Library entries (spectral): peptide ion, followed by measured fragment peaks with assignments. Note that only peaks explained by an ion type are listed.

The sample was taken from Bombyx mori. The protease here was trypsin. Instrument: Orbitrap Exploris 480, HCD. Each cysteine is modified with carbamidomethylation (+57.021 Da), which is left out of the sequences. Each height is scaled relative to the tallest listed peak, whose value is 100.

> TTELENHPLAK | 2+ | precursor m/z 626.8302
130.086|78[y1-17] 147.113|31[y1] 175.108|82[a2] 183.149|5[int. PL-28] 185.092|85[b2-18]
200.140|7[y2-18] 203.103|68[b2] 211.144|8[int. PL] 213.086|8[int. TE-18] 215.139|17[int. EL-28]
218.150|40[y2] 224.114|4[int. NH-28] 225.124|5[int. EL-18] 231.098|17[int. TE] 235.119|5[int. HP]
243.135|10[int. EL] 252.110|6[int. NH] 282.182|11[int. PLA] 314.135|56[b3-18] 331.234|9[y3]
332.146|27[b3] 344.183|5[int. TEL] 381.152|10[int. ENH] 410.275|4[y4-18] 427.218|5[b4-18]
428.287|100[y4] 445.230|5[b4] 461.260|10[y8^2+] 494.236|7[int. LENH] 516.780|11[y9-18^2+]
525.780|7[y9^2+] 565.347|15[y5] 576.303|6[y10^2+] 679.392|32[y6] 790.423|11[y7-18]
791.414|8[y7-17] 797.379|7[a7] 808.433|53[y7] 825.372|10[b7] 921.516|60[y8]
1032.547|13[y9-18] 1035.505|5[b9] 1050.559|52[y9] 1151.599|6[y10]
Match confidence: 0.99

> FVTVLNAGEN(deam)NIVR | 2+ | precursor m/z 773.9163
158.092|3[y1-17] 173.129|29[int. VT-28] 175.119|28[y1] 183.113|6[int. VT-18] 185.165|8[int. VL-28]
201.124|28[int. VT] 213.159|4[int. VL] 219.149|67[a2] 228.135|8[int. LN] 247.144|49[b2]
274.187|7[y2] 314.209|5[int. TVL] 330.182|53[b3-18] 348.193|40[b3] 419.270|5[a4]
429.250|24[b4-18] 447.260|6[b4] 501.316|30[y4] 616.344|13[y5] 745.389|11[y6]
802.407|60[y7] 873.445|48[y8] 970.458|13[y9-17] 987.487|100[y9] 1083.539|9[y10-17]
1100.572|88[y10] 1199.639|26[y11] 1283.662|5[y12-17] 1300.690|43[y12]
Match confidence: 0.98

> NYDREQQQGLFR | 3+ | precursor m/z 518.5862
158.093|15[y1-17] 175.119|64[y1] 250.119|62[a2] 278.113|8[b2] 305.161|17[y2-17]
322.188|38[y2] 435.269|13[y3] 492.294|100[y4] 572.798|12[y9-17^2+] 581.307|24[y9^2+]
603.328|23[y5-17] 620.355|39[y5] 630.314|25[y10-17^2+] 638.825|59[y10^2+] 678.282|7[b5]
711.844|10[y11-17^2+] 720.356|27[y11^2+] 731.392|15[y6-17] 748.422|15[y6] 789.313|7[b6-17]
806.345|17[b6] 934.410|7[b7]
Match confidence: 0.99

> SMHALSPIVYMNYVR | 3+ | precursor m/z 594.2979
175.119|68[y1] 322.188|14[int. HAL] 353.671|17[b7-18^2+] 356.139|19[b3] 362.677|33[b7^2+]
427.174|27[b4] 540.261|26[b5] 551.295|52[y4] 609.282|33[b6-18] 627.297|58[b6]
682.336|56[y5] 696.355|20[a7] 724.348|13[b7] 837.433|26[b8] 845.399|100[y6]
936.492|15[b9] 944.469|43[y7]
Match confidence: 0.99

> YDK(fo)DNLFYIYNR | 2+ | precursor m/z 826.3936
175.119|30[y1] 228.135|5[int. NL] 230.077|5[int. DN] 251.103|14[a2] 272.126|28[int. DK(fo)]
279.097|15[b2] 289.162|18[y2] 311.139|4[int. FY] 343.161|7[int. DNL] 386.167|11[int. K(fo)DN]
387.151|12[int. DK(fo)D] 435.192|25[b3] 452.226|53[y3] 501.194|5[int. DK(fo)DN] 532.207|5[b4-18]
548.286|4[y4-17] 550.215|17[b4] 565.310|41[y4] 647.229|10[b5-17] 664.255|6[b5]
711.346|5[y5-17] 728.374|72[y5] 749.351|4[a6] 760.319|5[b6-17] 777.346|7[b6]
858.417|6[y6-17] 875.443|100[y6] 988.529|31[y7] 1102.569|34[y8] 1217.599|37[y9]
1373.692|15[y10] 1488.714|12[y11]
Match confidence: 0.90